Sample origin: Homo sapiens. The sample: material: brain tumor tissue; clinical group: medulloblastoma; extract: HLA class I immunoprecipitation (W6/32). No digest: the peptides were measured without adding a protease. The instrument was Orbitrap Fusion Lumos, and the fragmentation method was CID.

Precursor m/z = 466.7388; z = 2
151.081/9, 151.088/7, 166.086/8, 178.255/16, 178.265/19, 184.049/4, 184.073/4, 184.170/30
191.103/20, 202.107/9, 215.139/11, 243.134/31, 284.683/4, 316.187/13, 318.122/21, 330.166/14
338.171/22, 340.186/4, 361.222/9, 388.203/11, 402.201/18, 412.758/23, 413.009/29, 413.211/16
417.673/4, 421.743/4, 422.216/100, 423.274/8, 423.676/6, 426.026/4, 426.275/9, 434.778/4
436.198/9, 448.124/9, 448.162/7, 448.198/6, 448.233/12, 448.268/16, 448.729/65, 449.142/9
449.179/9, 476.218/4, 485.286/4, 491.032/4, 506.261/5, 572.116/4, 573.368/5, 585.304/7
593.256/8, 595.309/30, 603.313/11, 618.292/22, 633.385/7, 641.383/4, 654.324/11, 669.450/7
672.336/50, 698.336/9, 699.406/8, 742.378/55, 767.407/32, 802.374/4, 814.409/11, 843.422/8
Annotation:
191.10  y2 +TA
338.17  y3 +F
506.26  y5 +PA
603.31  y6 +P
243.13  b2 +IE
330.17  b3 +S
595.31  b6 +PPA
742.38  b7 +F
843.42  b8 +T
585.30  y6-H2O
672.34  y7-H2O
215.14  a2
Rank 1: IESPPAFTA
Confidence: 0.99
Runners-up: none
PTMs: none
Elemental formula: C43H65N9O14
Calculated monoisotopic mass: 931.4651 Da
Error: -2.2 ppm
Share of listed intensity explained: 28%
Cleavages seen: 6 of 8
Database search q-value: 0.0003
Measured neutral mass: 931.463 Da